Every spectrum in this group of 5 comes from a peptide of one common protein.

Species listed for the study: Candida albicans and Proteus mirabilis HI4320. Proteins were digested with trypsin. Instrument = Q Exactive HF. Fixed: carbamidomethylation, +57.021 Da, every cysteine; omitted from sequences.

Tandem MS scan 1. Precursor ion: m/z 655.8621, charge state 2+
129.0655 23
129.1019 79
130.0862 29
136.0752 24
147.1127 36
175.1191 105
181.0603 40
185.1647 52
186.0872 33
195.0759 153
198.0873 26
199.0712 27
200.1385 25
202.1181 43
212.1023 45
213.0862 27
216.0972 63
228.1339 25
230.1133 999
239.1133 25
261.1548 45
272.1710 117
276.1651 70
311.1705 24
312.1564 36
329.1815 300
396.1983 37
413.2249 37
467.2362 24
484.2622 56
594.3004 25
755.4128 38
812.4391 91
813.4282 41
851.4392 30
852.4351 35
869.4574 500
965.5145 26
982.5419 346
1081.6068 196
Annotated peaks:
y1 175.1191
y2 276.1651
y3 413.2249
y4 484.2622
y7 755.4128
y8 812.4391
y9 869.4574
y10 982.5419
y11 1081.6068
b2 230.1133
b3 329.1815
y3-NH3 396.1983
y4-NH3 467.2362
y9-H2O 851.4392
y9-NH3 852.4351
y10-NH3 965.5145
b2-H2O 212.1023
b2-NH3 213.0862
b3-H2O 311.1705
b3-NH3 312.1564
a2 202.1181
int GGT-H2O 198.0873
int QV-CO 200.1385
int GGT 216.0972
int QV 228.1339
int HT 239.1133
Leading candidate: TQVIGGTGIAHTR
Conf.: very strong, 99%

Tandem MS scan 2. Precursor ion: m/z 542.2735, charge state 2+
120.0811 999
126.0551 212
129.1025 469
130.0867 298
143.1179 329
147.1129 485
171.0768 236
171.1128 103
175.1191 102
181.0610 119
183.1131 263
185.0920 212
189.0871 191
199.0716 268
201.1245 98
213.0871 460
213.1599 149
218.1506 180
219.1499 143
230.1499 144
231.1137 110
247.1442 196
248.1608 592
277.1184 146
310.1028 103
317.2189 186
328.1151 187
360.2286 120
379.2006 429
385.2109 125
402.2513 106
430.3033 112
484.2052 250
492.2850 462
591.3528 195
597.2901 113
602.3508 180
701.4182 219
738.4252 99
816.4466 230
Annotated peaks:
y1 147.1129
y2 248.1608
y3 379.2006
y4 492.2850
y5 591.3528
y6 738.4252
y1-H2O 129.1025
y1-NH3 130.0867
y2-H2O 230.1499
b2-H2O 199.0716
b3-H2O 328.1151
a2 189.0871
int VL 213.1599
int FV-CO 219.1499
int FV 247.1442
int EF 277.1184
int FVL 360.2286
immonium F 120.0811
Leading candidate: ESEFVLMTK
Conf.: very strong, 99%
Likely interfering peptide: AVPDVGDIVAK (2+), giving b2 171.1128, y2 218.1506, y3 317.2189, y4 430.3033, y6 602.3508, y7 701.4182, y8 816.4466

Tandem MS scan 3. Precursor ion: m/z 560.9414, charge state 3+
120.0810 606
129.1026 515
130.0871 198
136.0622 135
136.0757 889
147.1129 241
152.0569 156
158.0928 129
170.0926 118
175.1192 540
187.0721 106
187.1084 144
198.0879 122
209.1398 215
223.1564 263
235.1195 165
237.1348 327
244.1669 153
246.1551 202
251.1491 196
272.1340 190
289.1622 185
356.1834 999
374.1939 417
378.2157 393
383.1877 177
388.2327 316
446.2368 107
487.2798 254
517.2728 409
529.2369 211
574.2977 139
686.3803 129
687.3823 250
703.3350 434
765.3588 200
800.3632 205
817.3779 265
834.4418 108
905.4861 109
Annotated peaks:
y1 175.1192
y2 289.1622
y3 388.2327
y4 517.2728
y6 703.3350
y7 817.3779
b2 237.1348
b3 374.1939
b4 487.2798
b6^2 383.1877
y1-NH3 158.0928
y2-NH3 272.1340
b3-H2O 356.1834
a2 209.1398
int GE 187.0721
int HI-CO 223.1564
int HI 251.1491
int HIYD 529.2369
immonium Y 136.0757
Leading candidate: HVHIYDVNGEEVNR
Conf.: very strong, 99%
Likely interfering peptide: QSAFLQAEAR (2+), giving y2 246.1551, y4 446.2368, y5 574.2977, y6 687.3823, y7 834.4418, y8 905.4861

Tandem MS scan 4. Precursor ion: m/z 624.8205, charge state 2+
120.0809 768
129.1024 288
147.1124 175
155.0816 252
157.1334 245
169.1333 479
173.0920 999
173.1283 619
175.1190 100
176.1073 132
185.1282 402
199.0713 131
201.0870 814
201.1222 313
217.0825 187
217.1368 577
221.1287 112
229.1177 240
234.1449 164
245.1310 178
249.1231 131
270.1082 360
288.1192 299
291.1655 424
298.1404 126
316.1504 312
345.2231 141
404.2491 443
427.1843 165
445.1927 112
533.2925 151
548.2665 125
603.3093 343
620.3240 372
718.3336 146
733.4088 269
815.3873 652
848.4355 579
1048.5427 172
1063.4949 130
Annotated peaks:
y1 147.1124
y2 234.1449
y3 291.1655
y4 404.2491
y5 533.2925
y6 620.3240
y7 733.4088
y8 848.4355
y10 1048.5427
b2 201.0870
b3 288.1192
y1-H2O 129.1024
b3-H2O 270.1082
a2 173.0920
int SI-CO 173.1283
int ES-H2O 199.0713
int SI 201.1222
int ES 217.0825
int ID 229.1177
int SID-H2O 298.1404
int SID 316.1504
int ESID 445.1927
Leading candidate: AESIDLSELGSK
Conf.: very strong, 99%

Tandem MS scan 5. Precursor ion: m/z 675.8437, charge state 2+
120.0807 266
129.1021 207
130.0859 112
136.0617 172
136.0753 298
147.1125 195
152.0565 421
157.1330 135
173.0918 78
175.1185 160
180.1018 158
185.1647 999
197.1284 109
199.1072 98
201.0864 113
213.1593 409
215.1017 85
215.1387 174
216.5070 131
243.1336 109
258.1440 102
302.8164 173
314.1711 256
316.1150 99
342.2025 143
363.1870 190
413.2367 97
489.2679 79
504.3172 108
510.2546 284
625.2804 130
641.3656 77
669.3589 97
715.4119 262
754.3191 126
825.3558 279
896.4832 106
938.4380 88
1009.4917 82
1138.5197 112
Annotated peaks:
y1 147.1125
y3 363.1870
y4 510.2546
y5 625.2804
y6 754.3191
y7 825.3558
y8 938.4380
y9 1009.4917
y10 1138.5197
b2 213.1593
b3 342.2025
b4 413.2367
y1-H2O 129.1021
y1-NH3 130.0859
y2-H2O 258.1440
a2 185.1647
int EA-CO 173.0918
int EA 201.0864
int IE-CO 215.1387
int IE 243.1336
int IEA 314.1711
int AED 316.1150
immonium F 120.0807
Leading candidate: VIEALAEDFSEK
Conf.: very strong, 99%

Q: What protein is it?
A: Glutamine--fructose-6-phosphate aminotransferase [isomerizing] (glmS, B4F0F0, Proteus mirabilis).

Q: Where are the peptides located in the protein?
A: TQVIGGTGIAHTR (62-74), HVHIYDVNGEEVNR (219-232), AESIDLSELGSK (274-285), ESEFVLMTK (385-393), VIEALAEDFSEK (453-464).

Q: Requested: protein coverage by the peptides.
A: Coverage by residue: 60 of 608 (10%).